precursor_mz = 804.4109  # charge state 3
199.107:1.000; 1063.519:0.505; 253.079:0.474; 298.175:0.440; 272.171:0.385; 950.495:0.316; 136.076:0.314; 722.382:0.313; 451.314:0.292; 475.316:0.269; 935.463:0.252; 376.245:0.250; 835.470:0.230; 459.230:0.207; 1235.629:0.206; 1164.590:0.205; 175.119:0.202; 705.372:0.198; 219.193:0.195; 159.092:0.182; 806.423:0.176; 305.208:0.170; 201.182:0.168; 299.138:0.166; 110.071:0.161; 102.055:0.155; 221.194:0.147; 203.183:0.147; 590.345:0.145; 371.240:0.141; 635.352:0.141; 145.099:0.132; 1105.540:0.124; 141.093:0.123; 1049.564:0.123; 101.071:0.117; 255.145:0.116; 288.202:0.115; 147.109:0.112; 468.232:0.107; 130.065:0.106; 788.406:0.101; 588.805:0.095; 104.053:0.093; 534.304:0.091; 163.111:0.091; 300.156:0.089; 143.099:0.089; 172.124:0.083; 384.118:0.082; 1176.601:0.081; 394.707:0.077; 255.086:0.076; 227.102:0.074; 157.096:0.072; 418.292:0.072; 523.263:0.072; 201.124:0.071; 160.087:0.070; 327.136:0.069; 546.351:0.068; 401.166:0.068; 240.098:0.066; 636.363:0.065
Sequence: (+304.21)-AVDDTEQIADVDISTYVPR [0.99]
Formula: C97[13C]7H167N26[15N]O38
Share of listed intensity explained: 47%
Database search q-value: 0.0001
Cleavage: one end was not made by the enzyme
Annotation: y1 (175.119) | y2 (272.171) | y3 (371.240) | y4 (534.304) | y5 (635.352) | y6 (722.382) | y7 (835.470) | y8 (950.495) | y9 (1049.564) | y10 (1164.590) | y11 (1235.629) | b1 (376.245) | b2 (475.316) | b3 (590.345) | b4 (705.372) | b5 (806.423) | b6 (935.463) | b7 (1063.519) | b8 (1176.601) | y2-NH3 (255.145) | b5-H2O (788.406) | int IS (201.124) | int IAD (300.156) | int ADVD (401.166) | imm(Q) (101.071) | imm(E) (102.055) | imm(Y) (136.076)

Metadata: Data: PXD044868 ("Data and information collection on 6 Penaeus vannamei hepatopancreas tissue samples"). Sample: Penaeus vannamei. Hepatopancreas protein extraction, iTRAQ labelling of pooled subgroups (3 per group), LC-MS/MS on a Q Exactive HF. Sample conditions: material: hepatopancreas; treatment: white spot syndrome virus infection; time: 12 h post infection. The digesting enzyme was trypsin. MS/MS acquired on Q Exactive HF.